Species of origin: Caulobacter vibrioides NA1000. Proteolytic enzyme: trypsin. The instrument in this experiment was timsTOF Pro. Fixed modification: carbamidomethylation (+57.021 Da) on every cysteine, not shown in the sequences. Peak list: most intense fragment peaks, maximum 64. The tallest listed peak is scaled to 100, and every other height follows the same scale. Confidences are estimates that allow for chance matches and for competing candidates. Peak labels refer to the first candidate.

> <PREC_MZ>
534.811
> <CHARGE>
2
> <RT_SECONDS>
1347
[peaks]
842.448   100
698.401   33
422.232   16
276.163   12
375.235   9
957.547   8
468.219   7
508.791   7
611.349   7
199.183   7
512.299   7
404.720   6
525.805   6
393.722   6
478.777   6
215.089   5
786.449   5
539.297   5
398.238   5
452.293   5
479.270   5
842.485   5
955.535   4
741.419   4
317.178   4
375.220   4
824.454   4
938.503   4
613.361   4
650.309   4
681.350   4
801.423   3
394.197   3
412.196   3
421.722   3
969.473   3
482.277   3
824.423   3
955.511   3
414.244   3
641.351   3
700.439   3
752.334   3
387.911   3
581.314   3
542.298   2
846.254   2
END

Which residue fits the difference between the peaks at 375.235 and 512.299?
The gap is 137.064, which matches histidine (H), residue mass 137.059.

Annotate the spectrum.
276.16: y2 | 375.24: y3 | 512.30: y4 | 698.40: y6 | 842.45: y8 | 421.72: y8^2 | 955.54: y9 | 824.42: y8-H2O | 938.50: y9-NH3 | 199.18: a2 | 525.81: p-H2O^2

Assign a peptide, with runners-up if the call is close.
LLGSSVHVTR
Confidence in the match: 99%

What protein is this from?
Toxin RelE1 (relE1, Q9AA09), residues 76 to 85.

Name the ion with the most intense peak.
The ion y8 accounts for m/z 842.448: the last 8 residues (GSSVHVTR), charge 1+.